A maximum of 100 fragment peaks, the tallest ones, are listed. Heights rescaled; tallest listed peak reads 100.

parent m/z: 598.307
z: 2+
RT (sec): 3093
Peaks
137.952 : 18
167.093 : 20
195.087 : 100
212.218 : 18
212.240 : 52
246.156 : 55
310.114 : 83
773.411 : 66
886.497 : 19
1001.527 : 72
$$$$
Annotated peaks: 167.093 a2; 195.087 b2; 246.156 y2; 310.114 b3; 773.411 y7; 886.497 y8; 1001.527 y9
Candidate sequences:
#1 GHDILAEVDAR (prob. 0.90)
Modified residues: none | Chemical formula: C50H82N16O18 | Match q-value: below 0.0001 | Source protein: Uncharacterized protein (NMQ05_08750, A0ACD4BAF7) | Protein positions: 27-37 | Precursor neutral mass: 1194.599 Da

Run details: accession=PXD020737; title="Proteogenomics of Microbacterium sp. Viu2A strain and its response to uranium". The sample derives from Microbacterium sp. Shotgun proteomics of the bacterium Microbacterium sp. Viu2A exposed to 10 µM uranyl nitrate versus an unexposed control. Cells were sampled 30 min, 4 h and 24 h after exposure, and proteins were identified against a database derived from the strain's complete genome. Recorded for this sample: strain: Viu2A. Proteins were proteolysed with trypsin. Spectrometer: Q Exactive HF.